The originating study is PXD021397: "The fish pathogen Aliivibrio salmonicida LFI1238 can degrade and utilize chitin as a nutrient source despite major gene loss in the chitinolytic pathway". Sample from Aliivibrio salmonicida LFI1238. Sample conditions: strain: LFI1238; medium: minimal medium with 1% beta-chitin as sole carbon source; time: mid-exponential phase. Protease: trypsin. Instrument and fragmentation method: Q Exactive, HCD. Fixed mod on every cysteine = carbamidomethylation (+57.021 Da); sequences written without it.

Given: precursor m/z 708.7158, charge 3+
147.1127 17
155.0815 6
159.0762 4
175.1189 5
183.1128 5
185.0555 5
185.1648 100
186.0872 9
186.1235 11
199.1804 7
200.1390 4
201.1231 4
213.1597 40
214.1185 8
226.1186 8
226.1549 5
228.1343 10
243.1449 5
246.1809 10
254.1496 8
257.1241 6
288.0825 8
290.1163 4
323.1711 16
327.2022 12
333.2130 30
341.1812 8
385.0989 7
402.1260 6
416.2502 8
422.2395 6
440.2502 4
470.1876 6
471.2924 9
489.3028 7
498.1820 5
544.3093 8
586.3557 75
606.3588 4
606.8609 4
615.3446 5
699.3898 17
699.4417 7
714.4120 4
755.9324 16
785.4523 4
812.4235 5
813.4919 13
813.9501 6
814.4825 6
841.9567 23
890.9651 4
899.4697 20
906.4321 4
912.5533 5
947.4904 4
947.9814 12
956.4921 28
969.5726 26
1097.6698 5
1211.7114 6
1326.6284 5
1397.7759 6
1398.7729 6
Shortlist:
  VLNN[+0.9840]GDLGENKGVNLPGVSVK, probability 99%
Formula: C91H154N26O32; Calculated mass: 2123.1222 Da; Mass error: +1.6 ppm; Taxon: Aliivibrio salmonicida; Order not fixed by the main ion series: V1-L2, G5-D6, G8-E9, V13-N14, G17-V18
What each peak is: 147.1127 y1, 246.1809 y2, 333.2130 y3, 489.3028 y5, 586.3557 y6, 699.4417 y7, 912.5533 y9, 969.5726 y10, 1097.6698 y11, 1211.7114 y12, 606.3588 y12^2+, 1397.7759 y14, 699.3898 y14^2+, 755.9324 y15^2+, 841.9567 y17^2+, 899.4697 y18^2+, 956.4921 y19^2+, 213.1597 b2, 327.2022 b3, 471.2924 y5-18, 890.9651 y18-17^2+, 947.4904 y19-18^2+, 947.9814 y19-17^2+, 185.1648 a2, 155.0815 internal PG, 186.1235 internal KG, 200.1390 internal LN-28, 214.1185 internal VN, 228.1343 internal LN, 243.1449 internal NK, 254.1496 internal PGV, 288.0825 internal N[+0.9840]GD, 341.1812 internal PGVS, 402.1260 internal NN[+0.9840]GD, 440.2502 internal PGVSV, 606.8609 y12^2+ isotope, 1398.7729 y14 isotope